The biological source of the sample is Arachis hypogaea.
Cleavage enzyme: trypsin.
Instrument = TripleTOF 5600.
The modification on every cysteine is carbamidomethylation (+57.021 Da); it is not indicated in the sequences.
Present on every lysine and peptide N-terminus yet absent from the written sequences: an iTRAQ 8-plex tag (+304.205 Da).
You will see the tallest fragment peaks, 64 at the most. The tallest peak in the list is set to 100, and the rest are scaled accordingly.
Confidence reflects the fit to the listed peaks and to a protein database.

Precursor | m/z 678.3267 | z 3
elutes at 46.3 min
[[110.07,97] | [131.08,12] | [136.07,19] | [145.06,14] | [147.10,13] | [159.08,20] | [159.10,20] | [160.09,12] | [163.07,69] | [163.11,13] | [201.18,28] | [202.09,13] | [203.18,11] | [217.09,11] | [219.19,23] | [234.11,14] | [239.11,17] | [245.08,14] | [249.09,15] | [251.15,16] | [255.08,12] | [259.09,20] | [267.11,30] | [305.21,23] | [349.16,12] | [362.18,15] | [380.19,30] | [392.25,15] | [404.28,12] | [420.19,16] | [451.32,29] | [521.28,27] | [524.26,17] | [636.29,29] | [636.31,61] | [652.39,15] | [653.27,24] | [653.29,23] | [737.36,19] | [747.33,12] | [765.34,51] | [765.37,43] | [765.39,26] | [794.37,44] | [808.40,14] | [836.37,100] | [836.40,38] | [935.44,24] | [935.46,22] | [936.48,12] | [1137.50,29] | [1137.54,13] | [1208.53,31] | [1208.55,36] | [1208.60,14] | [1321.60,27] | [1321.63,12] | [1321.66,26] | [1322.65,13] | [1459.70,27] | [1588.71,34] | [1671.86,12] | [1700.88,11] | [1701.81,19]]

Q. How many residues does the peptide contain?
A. Residue count: 17.

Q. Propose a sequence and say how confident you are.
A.
1) SEDEAVSDAIHEIVASG, probability 99%

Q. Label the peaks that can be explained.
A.
110.07 immonium H
163.07 y2
234.11 y3
380.19 internal IHE
392.25 b1
636.31 b3
737.36 a4
747.33 b4-H2O
765.37 b4
794.37 b12++
836.40 b5
935.46 b6
1137.54 b8
1208.55 b9
1321.63 b10

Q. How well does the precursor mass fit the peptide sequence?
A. The deviation from the calculated m/z of 678.3374 is -15.8 ppm.